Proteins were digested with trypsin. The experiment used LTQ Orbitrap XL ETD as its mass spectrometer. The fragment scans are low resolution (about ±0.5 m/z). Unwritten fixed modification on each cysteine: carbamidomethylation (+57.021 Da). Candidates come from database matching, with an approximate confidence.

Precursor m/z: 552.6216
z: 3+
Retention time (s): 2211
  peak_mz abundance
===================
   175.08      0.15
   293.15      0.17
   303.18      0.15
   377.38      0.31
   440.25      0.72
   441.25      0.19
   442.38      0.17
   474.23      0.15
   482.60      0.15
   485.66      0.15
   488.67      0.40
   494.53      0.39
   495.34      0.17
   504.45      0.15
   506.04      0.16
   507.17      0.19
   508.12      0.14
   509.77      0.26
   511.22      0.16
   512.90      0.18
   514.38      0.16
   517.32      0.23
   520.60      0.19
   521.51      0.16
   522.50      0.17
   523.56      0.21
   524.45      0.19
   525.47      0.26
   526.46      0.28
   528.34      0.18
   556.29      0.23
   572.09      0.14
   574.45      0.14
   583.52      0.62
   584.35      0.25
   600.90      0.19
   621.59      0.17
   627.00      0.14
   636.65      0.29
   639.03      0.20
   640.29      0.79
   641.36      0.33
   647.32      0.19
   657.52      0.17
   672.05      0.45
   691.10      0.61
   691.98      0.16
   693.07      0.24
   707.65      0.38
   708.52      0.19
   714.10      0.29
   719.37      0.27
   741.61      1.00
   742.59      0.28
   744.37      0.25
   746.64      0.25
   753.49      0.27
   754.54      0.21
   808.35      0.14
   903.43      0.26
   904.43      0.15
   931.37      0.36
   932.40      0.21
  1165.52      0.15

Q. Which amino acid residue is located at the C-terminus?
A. Arginine (R).

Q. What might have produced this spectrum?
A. SSTSKPWELSIHQR
Reliability: secure

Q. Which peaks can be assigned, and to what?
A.
y(12)++ or b(13)++ 741.61
y(5) 640.29
y(3) 440.25
y(9)++ 583.52
y(11)++ 691.10
y(12)+++ or b(13)+++ 494.53
y(5) isotope 641.36
y(6)++ 377.38
y(6) 753.49
b(8) 903.43
y(10)++ 647.32
y(3) isotope 441.25
y(2) 303.18
b(8) isotope 904.43
y(9) 1165.52
b(5)-NH3 474.23
y(1) or b(2) 175.08